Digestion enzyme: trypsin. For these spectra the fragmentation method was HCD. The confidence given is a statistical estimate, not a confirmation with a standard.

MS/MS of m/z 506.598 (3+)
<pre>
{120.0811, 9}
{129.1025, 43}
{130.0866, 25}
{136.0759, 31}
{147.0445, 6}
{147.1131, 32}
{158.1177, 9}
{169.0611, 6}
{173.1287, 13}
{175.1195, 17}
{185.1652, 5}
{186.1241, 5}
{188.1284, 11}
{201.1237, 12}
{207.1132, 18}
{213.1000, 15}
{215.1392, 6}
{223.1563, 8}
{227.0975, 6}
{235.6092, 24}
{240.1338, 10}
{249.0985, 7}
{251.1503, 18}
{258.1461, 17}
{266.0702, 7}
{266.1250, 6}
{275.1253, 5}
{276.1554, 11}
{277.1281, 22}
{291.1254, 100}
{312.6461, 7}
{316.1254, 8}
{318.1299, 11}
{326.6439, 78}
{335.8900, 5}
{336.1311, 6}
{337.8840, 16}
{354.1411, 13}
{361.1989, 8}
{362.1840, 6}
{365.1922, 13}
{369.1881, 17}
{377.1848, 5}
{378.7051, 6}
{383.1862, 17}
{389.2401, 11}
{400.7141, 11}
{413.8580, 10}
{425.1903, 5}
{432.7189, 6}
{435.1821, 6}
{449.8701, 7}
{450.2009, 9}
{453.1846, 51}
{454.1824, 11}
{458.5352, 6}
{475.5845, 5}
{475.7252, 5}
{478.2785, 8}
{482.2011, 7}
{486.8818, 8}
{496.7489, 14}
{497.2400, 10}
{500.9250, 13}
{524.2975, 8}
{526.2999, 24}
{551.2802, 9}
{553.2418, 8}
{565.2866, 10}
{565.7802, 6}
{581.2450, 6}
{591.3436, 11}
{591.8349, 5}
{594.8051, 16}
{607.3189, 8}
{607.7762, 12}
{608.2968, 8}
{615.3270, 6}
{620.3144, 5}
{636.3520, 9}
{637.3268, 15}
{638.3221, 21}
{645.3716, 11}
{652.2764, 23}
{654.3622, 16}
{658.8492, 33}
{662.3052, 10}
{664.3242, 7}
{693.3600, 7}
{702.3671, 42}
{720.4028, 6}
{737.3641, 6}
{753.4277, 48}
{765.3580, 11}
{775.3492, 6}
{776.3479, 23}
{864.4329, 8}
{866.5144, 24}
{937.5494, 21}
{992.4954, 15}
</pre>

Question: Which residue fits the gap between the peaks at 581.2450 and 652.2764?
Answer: Spacing 71.0314 -> alanine (A), residue mass 71.0371.

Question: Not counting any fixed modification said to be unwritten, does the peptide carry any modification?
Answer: Yes: acetylation on the N-terminus.

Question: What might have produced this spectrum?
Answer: [Acetyl]-GSEHQAIVQHLEK
Match probability: 0.90
Other contenders: none found

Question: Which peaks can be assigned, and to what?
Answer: y1 = 147.1131, y2 = 276.1554, y3 = 389.2401, y4 = 526.2999, y5 = 654.3622, y6 = 753.4277, y7 = 866.5144, y8 = 937.5494, b4 = 453.1846, b5 = 581.2450, b5^2 = 291.1254, b6 = 652.2764, b6^2 = 326.6439, b7 = 765.3580, b7^2 = 383.1862, b8 = 864.4329, b8^2 = 432.7189, b9 = 992.4954, b9^2 = 496.7489, b10^2 = 565.2866, y1-H2O = 129.1025, y1-NH3 = 130.0866, y2-H2O = 258.1461, y5-H2O = 636.3520, y5-NH3 = 637.3268, y9-H2O^2 = 524.2975, b2-H2O = 169.0611, b6-NH3^2 = 318.1299, a5 = 553.2418, a7 = 737.3641, parent-NH3^3 = 500.9250, int(SEH-H2O) = 336.1311, int(SEH) = 354.1411, int(IVQH) = 478.2785, int(SEHQ) = 482.2011

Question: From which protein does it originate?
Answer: Protein RRP5 homolog (PDCD11, Q14690), residues 925 to 937.

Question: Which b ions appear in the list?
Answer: b4, b5, b6, b7, b8, b9 and b10.